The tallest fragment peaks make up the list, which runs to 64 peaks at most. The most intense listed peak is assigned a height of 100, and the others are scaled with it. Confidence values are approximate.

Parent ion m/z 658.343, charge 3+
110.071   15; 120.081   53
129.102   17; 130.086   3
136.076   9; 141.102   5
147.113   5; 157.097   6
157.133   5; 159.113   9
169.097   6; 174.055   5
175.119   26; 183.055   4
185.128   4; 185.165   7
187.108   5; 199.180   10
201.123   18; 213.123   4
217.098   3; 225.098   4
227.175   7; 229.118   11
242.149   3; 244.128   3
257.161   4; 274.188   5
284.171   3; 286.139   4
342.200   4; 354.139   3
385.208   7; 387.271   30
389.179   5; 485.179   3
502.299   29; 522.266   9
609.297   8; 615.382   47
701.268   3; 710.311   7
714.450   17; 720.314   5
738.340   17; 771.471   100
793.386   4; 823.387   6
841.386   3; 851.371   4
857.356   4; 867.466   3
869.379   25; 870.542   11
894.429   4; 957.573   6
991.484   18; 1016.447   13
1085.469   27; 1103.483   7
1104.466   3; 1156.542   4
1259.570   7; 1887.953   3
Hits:
#1 DLGVHSEMFSVGVIDLVR	99%
Mods: none | Residues the ladder does not order: D1-L2
Fragment annotation: 110.071 is H immonium, 120.081 is F immonium, 129.102 is int(GV-CO), 157.097 is int(GV), 159.113 is int(SV-CO), 169.097 is int(SV-H2O), 175.119 is y1, 187.108 is int(SV), 201.123 is a2, 225.098 is int(HS), 229.118 is b2, 244.128 is int(SVG), 257.161 is y2-NH3, 274.188 is y2, 286.139 is b3, 342.200 is int(IDL), 354.139 is int(HSE), 385.208 is b4, 387.271 is y3, 485.179 is int(HSEM), 502.299 is y4, 522.266 is b5, 609.297 is b6, 615.382 is y5, 714.450 is y6, 738.340 is b7, 771.471 is y7, 841.386 is a8, 851.371 is b8-H2O, 869.379 is b8, 870.542 is y8, 957.573 is y9, 1016.447 is b9, 1085.469 is b10-H2O, 1103.483 is b10, 1259.570 is b12

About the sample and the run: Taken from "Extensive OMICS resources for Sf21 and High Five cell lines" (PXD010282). The study's record names Spodoptera frugiperda and Trichoplusia ni. Experimental condition: strain: Sf21; material: cells; extract: tryptic peptides, high pH reversed-phase prefractionated; method: MaxQuant Andromeda peak list, HCD FTMS. Peptides were produced with trypsin as the protease. Processing: isotope clusters collapsed and converted to charge 1; other peaks left as measured.